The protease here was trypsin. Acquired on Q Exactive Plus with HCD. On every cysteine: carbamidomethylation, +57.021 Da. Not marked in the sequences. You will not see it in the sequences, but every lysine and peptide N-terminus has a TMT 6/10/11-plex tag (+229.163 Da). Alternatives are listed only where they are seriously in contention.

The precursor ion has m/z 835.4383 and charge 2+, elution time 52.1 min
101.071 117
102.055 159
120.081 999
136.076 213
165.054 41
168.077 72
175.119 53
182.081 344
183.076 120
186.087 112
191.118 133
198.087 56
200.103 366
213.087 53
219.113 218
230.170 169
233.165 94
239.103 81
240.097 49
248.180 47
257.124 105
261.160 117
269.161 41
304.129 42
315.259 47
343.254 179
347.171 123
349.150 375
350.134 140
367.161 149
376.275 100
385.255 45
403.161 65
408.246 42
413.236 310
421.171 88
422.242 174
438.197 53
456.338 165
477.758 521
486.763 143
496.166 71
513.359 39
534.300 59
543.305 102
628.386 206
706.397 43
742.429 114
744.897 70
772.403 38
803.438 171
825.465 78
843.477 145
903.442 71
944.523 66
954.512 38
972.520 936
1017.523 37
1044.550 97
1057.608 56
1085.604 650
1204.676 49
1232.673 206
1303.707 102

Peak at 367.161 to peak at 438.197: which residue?
Peak-to-peak difference 71.036; matches alanine (A), residue mass 71.037.

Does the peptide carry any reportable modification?
No, nothing to report.

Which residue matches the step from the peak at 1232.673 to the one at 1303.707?
Observed difference: 71.034. Matching residue: alanine (A). Residue mass: 71.037.

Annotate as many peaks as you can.
182.081 (y1 +Y), 239.103 (y2 +G), 367.161 (y3 +Q), 438.197 (y4 +A), 343.254 (b1 +I), 456.338 (b2 +I), 513.359 (b3 +G), 628.386 (b4 +D), 742.429 (b5 +N), 843.477 (b6 +T), 972.520 (b7 +E), 1085.604 (b8 +L), 1232.673 (b9 +F), 1303.707 (b10 +A), 349.150 (y3-18), 350.134 (y3-17), 421.171 (y4-17), 825.465 (b6-18), 954.512 (b7-18), 315.259 (a1), 944.523 (a7), 1057.608 (a8), 1204.676 (a9), 186.087 (int. QG), 191.118 (int. FA-28), 200.103 (int. AQ), 219.113 (int. FA), 233.165 (int. LF-28), 257.124 (int. AQG), 261.160 (int. LF), 347.171 (int. FAQ), 101.071 (imm Q), 102.055 (imm E), 120.081 (imm F), 136.076 (imm Y), 230.170 (tag ion)

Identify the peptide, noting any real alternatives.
{"IIGDNTELFAQGY": "99%"}

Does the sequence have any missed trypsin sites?
Missed sites: 0.

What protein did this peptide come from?
Pyruvate:ferredoxin oxidoreductase (nifJ, A0ABX6NC80), residues 438 to 450.